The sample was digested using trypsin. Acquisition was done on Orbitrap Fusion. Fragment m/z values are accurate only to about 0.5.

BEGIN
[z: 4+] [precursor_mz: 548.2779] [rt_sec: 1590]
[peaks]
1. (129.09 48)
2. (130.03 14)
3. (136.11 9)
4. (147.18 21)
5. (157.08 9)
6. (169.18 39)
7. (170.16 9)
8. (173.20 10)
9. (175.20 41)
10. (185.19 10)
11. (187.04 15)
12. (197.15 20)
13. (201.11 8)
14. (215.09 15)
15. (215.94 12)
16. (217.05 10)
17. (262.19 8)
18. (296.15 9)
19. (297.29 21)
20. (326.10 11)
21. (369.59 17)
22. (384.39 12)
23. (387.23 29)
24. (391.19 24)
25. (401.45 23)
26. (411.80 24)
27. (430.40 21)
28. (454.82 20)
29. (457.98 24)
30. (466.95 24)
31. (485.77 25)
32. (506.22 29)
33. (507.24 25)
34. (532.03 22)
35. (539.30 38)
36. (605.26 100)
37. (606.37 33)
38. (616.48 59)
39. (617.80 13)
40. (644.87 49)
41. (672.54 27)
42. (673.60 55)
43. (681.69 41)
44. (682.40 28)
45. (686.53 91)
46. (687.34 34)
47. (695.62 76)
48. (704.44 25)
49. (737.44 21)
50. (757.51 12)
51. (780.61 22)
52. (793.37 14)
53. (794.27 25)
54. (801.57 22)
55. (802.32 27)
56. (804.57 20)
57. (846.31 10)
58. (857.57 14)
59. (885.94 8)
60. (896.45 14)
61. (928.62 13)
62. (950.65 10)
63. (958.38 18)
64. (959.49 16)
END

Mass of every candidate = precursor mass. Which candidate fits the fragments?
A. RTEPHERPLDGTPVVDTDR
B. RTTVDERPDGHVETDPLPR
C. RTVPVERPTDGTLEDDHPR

Candidate A: RTEPHERPLDGTPVVDTDR. How many b and y ions does each candidate match? 17 for A, 10 for B and 10 for C.

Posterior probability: 0.99
Peak labels: 129.09 = a1 | 157.08 = y1-H2O | 175.20 = y1 | 387.23 = b3 | 391.19 = y3 | 401.45 = y7 2+ | 506.22 = y4 | 605.26 = y5 | 606.37 = y5 M+1 | 616.48 = b10 2+ | 644.87 = b11 2+ | 686.53 = b12-H2O 2+ | 695.62 = b12 2+ | 704.44 = y6 | 793.37 = b14 2+ | 801.57 = y7